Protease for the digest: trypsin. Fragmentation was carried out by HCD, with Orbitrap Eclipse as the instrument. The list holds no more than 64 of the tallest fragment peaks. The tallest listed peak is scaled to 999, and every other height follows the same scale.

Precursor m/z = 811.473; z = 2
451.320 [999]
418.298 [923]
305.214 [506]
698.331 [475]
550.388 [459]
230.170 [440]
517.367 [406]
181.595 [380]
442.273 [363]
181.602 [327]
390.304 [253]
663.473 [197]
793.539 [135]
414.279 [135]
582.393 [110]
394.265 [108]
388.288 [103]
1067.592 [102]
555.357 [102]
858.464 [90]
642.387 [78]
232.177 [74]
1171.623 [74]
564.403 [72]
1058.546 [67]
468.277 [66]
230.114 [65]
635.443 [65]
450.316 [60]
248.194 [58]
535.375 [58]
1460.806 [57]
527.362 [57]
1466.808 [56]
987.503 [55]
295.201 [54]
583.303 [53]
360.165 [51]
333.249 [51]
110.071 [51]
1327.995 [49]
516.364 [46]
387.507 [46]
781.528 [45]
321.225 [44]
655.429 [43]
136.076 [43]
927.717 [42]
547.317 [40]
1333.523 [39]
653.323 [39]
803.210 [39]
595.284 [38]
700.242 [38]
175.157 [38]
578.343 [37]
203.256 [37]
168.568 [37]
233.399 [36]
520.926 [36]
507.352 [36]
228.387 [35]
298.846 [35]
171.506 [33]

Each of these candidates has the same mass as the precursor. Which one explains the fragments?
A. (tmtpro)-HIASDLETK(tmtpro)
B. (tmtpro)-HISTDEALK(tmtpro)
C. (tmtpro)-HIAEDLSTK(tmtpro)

Option B. Count of matched b and y ions: 5 for A, 11 for B and 5 for C.

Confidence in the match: 99%
Identified fragments:
- 110.071: imm(H)
- 305.214: whole tag
- 414.279: a1
- 442.273: b1
- 451.320: y1
- 527.362: a2
- 555.357: b2
- 564.403: y2
- 635.443: y3
- 642.387: b3
- 858.464: b5
- 987.503: b6
- 1058.546: b7
- 1067.592: y7
- 1171.623: b8